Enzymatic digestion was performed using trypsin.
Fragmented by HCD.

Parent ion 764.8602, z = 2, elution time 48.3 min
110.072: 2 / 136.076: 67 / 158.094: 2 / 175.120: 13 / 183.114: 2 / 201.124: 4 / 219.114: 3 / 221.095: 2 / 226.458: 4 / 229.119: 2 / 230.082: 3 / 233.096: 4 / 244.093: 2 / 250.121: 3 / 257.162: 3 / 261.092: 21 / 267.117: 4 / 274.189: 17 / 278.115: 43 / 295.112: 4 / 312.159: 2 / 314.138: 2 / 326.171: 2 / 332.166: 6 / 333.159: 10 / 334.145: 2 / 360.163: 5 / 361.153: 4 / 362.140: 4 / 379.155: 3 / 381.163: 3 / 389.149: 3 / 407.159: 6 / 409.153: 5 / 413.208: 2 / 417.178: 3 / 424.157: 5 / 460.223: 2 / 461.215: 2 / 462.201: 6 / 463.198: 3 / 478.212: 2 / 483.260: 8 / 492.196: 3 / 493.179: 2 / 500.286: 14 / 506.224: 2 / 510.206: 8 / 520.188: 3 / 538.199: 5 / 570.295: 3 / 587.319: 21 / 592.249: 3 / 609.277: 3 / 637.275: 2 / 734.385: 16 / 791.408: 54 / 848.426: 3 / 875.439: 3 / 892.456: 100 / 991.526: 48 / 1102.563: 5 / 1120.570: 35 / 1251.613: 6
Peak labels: y1 +R = 175.120; y2 +V = 274.189; y4 +PE = 500.286; y5 +S = 587.319; y6 +F = 734.385; y7 +G = 791.408; y8 +T = 892.456; y9 +V = 991.526; y10 +E = 1120.570; y11 +M = 1251.613; b3 +GGY = 278.115; b4 +M = 409.153; b5 +E = 538.199; y1-NH3 = 158.094; y2-NH3 = 257.162; y4-NH3 = 483.260; y5-NH3 = 570.295; y10-H2O = 1102.563; b5-H2O = 520.188; a3 = 250.121; a4 = 381.163; a5 = 510.206; int. VT-H2O = 183.114; int. VT = 201.124; int. GY = 221.095; int. EV = 229.119; int. ME-CO = 233.096; int. ME = 261.092; int. YM-CO = 267.117; int. YM = 295.112; int. SPE = 314.138; int. PEV = 326.171; int. MEV = 360.163; int. SPEV = 413.208; int. YME = 424.157; Imm-Y = 136.076
Candidates, best first:
1. GGYMEVTGFSPEVR 0.99
Formula: C67H101N17O22S; Monoisotopic mass: 1527.7028 Da; Precursor error: +2.0 ppm